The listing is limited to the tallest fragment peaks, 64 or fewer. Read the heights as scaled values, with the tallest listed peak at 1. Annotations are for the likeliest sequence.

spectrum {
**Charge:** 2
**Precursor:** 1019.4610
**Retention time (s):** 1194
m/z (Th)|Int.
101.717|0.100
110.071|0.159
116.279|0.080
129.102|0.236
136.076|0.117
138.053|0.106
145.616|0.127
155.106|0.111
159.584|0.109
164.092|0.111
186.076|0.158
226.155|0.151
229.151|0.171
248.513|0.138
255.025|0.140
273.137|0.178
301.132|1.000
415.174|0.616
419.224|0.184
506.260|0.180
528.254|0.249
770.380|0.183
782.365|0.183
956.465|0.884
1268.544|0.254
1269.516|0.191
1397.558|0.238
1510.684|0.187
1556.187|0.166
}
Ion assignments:
m/z 110.07: Imm-H
m/z 129.10: y1-H2O
m/z 136.08: Imm-Y
m/z 273.14: a2
m/z 301.13: b2
m/z 415.17: b3
m/z 419.22: y5
m/z 506.26: y6
m/z 528.25: b4
m/z 770.38: b6
m/z 782.37: y8
m/z 1268.54: y13
m/z 1397.56: y14
m/z 1510.68: y15
Ranking:
- YHNLLEGGQEDFESSGAGK - 90%
Theoretical neutral mass: 2036.9076 Da | Explained intensity: 59% | Bonds covered: 8 of 18 | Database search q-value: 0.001 | Protein match: Keratin, type I cytoskeletal 9 (KRT9, P35527) | Protein positions: 454-472

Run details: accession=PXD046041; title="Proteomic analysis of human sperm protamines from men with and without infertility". The sample comes from Homo sapiens. Experimental condition: material: sperm; extract: acid-extracted protamines, gel bands of protamine 1 and 2. Digest: trypsin. Instrument of acquisition: Orbitrap Fusion Lumos.